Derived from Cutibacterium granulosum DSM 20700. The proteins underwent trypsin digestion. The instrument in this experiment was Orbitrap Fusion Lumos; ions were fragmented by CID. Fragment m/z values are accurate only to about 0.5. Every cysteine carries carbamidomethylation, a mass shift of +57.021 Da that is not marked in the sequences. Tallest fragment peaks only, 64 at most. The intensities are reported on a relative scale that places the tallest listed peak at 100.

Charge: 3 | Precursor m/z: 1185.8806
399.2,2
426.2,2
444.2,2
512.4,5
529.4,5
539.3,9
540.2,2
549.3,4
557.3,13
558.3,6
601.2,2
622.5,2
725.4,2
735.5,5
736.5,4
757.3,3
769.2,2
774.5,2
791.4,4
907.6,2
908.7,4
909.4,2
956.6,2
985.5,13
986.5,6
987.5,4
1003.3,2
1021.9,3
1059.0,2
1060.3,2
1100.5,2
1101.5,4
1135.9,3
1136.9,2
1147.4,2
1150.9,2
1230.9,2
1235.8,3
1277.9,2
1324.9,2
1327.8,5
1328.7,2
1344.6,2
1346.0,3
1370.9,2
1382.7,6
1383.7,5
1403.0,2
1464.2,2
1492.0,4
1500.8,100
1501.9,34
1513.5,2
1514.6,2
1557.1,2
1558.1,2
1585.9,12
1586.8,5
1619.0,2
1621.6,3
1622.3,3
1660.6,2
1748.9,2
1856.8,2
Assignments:
mz,ion
549.3,y6
985.5,y10
1100.5,y11
1382.7,y14
1513.5,y15
1660.6,y16
557.3,b6
1327.8,b14
1748.9,b18
426.2,b5-H2O
539.3,b6-H2O
735.5,b8-H2O
529.4,a6
540.2,b6-H2O M+1
558.3,b6 M+1
986.5,y10 M+1
1328.7,b14 M+1
1383.7,y14 M+1
1514.6,y15 M+1
Peptide matches: {"SDLAGLPVDAASVMLGNHFFMPGQN(+0.98)GYTDNSGGSK": 0.75}
Measured neutral mass: 3554.620 Da